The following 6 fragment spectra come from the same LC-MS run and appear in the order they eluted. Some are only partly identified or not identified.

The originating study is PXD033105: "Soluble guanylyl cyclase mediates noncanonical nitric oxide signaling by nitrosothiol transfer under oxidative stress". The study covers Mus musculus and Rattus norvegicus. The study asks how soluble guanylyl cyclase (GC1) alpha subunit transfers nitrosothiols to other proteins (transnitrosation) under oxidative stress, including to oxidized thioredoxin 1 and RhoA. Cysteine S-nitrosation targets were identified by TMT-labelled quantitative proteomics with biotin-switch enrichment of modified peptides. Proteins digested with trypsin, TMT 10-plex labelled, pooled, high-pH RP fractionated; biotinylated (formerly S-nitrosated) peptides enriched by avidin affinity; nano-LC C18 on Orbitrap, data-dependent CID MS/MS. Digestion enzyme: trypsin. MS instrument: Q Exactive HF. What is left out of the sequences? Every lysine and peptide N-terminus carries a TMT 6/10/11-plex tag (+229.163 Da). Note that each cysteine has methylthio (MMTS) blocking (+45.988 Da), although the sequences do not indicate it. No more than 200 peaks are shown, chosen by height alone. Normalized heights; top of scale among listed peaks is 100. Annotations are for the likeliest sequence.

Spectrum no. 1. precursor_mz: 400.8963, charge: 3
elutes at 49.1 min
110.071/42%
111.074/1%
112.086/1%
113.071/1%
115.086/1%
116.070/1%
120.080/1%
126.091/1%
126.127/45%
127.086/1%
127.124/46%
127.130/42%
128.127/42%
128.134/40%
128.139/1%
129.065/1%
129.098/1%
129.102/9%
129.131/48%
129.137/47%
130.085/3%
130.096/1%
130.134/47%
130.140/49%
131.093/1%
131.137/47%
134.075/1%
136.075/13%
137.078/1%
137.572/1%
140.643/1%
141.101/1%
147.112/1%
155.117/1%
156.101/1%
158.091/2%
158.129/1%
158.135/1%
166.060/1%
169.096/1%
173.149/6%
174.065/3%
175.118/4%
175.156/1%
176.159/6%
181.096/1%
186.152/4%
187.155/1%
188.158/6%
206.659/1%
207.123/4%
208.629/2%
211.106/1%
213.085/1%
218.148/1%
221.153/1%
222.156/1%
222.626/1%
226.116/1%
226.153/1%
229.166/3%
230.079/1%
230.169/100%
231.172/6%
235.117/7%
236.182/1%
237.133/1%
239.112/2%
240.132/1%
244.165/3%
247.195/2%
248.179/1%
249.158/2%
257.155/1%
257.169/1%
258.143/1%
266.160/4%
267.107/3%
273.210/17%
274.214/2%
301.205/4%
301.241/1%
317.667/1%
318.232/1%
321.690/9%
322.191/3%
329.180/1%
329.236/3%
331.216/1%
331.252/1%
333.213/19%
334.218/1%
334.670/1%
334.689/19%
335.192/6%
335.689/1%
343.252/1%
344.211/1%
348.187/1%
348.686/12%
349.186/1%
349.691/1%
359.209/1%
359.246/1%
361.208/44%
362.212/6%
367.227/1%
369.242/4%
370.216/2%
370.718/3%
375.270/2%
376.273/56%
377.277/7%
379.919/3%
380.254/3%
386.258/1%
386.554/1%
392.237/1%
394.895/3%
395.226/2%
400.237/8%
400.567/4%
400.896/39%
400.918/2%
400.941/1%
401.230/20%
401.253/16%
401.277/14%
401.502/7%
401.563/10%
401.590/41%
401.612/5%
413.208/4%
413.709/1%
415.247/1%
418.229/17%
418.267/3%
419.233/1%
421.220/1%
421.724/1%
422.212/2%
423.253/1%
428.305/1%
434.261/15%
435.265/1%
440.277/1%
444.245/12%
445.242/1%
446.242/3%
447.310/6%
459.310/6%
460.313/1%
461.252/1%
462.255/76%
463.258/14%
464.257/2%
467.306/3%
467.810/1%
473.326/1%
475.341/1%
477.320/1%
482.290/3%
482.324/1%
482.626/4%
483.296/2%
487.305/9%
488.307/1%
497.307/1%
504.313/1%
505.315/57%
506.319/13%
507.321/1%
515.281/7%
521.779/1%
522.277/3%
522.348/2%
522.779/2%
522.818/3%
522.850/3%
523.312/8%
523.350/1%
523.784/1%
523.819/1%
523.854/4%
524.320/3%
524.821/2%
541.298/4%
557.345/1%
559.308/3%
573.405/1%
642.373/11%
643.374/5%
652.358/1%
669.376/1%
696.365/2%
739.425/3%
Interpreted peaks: no ion series assigned
Candidates, best first: no reliable match

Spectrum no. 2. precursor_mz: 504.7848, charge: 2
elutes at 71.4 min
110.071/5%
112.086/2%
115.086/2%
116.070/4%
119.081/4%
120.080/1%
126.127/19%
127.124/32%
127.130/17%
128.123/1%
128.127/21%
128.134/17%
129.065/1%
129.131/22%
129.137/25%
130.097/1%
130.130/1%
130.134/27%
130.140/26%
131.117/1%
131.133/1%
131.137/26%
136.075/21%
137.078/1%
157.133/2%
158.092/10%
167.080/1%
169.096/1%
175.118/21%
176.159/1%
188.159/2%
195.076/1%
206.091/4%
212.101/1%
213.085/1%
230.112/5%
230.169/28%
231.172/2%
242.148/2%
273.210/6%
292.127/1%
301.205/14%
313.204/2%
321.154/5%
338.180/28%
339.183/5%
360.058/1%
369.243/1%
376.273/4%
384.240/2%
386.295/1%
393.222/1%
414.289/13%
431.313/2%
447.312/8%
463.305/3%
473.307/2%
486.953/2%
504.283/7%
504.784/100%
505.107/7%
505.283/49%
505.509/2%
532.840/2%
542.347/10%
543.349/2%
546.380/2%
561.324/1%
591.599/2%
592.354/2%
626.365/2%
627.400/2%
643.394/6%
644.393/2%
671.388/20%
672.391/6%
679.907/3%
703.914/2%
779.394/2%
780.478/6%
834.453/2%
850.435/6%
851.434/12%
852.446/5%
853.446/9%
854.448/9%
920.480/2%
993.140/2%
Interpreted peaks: no ion series assigned
Candidates, best first: no peptide assigned

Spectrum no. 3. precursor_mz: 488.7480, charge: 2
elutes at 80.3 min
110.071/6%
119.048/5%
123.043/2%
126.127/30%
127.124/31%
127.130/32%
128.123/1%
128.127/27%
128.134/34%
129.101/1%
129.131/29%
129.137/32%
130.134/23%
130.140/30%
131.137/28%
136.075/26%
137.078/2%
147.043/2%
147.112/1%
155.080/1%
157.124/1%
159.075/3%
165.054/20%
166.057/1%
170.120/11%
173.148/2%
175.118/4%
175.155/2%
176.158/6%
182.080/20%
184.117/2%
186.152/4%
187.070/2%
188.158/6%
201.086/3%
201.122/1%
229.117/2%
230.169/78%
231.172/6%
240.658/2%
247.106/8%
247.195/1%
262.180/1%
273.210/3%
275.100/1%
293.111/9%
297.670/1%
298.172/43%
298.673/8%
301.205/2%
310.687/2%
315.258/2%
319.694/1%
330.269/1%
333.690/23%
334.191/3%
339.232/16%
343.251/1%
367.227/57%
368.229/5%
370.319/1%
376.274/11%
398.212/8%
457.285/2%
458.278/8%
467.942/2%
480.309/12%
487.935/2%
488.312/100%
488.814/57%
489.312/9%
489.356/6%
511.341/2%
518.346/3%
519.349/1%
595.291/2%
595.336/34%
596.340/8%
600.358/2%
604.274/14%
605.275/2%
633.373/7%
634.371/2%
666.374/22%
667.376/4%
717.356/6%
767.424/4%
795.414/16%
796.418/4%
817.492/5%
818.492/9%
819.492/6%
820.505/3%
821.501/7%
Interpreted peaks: no ion series assigned
Candidates, best first: no peptide assigned

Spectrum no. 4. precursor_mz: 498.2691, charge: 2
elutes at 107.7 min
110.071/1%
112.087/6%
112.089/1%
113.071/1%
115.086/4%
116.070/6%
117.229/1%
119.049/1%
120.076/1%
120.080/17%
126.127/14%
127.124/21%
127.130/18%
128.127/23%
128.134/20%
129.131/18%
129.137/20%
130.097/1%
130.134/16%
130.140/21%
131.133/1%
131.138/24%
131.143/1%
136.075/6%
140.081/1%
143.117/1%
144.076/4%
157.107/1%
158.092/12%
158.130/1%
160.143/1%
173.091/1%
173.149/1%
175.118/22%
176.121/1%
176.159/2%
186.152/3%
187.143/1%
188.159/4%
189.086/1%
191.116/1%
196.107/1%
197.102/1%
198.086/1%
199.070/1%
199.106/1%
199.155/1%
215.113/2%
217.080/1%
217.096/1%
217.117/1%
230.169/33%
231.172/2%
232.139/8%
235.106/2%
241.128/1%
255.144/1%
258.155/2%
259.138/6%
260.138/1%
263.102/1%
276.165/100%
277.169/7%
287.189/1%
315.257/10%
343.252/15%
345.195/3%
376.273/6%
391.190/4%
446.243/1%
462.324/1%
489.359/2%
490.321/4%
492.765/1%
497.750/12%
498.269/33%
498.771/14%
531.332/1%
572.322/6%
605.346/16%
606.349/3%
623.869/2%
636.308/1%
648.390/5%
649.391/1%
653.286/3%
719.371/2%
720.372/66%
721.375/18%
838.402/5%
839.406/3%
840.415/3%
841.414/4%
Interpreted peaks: no ion series assigned
Candidates, best first: no confident match

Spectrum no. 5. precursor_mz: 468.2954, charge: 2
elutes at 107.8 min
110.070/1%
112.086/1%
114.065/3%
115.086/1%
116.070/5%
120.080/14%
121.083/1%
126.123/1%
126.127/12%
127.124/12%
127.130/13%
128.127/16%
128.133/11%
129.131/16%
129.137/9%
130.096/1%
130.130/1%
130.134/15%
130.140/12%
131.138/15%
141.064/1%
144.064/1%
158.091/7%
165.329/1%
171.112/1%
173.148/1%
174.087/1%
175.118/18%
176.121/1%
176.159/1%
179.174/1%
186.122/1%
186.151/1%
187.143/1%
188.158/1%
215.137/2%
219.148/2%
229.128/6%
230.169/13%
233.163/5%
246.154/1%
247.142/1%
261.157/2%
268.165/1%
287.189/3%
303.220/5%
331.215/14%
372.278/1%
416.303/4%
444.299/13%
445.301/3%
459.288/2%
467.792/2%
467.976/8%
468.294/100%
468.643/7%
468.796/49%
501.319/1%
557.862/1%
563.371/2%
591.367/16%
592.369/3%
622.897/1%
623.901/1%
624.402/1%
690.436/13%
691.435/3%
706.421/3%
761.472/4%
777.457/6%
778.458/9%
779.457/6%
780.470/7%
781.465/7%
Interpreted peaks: no ion series assigned
Candidates, best first: not identified

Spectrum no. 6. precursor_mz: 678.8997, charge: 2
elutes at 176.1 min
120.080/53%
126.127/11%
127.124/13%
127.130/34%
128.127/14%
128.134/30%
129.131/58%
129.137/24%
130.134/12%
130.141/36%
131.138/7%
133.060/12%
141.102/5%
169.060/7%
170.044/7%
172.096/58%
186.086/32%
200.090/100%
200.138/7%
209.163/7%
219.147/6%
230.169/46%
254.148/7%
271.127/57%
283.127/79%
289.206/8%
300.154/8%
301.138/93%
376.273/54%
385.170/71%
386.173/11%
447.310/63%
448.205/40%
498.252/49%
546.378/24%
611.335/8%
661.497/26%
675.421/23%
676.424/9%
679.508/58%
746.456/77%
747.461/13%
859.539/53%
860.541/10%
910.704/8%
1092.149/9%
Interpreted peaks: no ion series assigned
Candidates, best first: unassigned